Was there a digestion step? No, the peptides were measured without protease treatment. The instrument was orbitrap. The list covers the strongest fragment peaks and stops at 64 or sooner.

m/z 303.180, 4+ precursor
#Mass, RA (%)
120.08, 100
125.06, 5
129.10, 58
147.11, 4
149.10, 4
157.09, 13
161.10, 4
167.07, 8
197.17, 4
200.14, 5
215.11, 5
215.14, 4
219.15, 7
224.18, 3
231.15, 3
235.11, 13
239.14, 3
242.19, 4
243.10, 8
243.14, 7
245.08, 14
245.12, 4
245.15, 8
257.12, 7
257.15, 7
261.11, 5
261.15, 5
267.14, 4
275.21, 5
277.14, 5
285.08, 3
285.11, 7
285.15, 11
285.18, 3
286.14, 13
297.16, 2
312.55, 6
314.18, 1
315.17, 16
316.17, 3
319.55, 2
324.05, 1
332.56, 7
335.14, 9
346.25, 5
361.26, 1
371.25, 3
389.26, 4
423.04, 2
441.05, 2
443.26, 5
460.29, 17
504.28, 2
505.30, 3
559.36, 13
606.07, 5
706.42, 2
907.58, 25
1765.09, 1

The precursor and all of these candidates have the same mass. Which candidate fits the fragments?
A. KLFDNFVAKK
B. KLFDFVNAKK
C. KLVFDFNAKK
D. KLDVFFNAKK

B

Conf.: 0.99
Peak annotations:
147.11: y1
275.21: y2
346.25: y3
460.29: y4
559.36: y5
706.42: y6
242.19: b2
389.26: b3
504.28: b4
129.10: y1-H2O
443.26: y4-NH3
224.18: b2-H2O
371.25: b3-H2O
361.26: a3
314.18: NAK internal
120.08: F immonium